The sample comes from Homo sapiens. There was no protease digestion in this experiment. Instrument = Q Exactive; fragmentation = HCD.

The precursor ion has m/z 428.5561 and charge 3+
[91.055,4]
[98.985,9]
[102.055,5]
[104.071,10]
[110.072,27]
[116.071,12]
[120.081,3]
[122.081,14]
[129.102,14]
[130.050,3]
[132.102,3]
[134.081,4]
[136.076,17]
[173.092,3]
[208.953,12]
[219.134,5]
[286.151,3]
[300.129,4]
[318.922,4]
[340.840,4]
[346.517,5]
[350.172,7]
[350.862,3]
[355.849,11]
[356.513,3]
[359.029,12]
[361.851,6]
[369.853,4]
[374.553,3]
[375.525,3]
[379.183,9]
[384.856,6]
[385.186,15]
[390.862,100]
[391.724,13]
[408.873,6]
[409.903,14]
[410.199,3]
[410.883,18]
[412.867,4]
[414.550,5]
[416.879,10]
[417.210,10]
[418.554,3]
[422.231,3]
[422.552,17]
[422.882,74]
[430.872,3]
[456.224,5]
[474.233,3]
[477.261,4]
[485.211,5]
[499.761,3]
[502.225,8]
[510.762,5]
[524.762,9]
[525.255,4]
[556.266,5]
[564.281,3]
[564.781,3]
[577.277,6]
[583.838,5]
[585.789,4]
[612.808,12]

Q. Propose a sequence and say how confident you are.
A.
* RESERRNHSL, 99%

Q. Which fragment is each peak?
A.
mz,ion
422.882,precursor-NH3+++
110.072,H immonium
422.552,precursor-H2O+++
391.724,y6++
502.225,b4
219.134,y2
456.224,b7-NH3++
102.055,E immonium
564.781,y9++ isotope
564.281,y9++
132.102,y1
286.151,b2
499.761,y8++
474.233,a4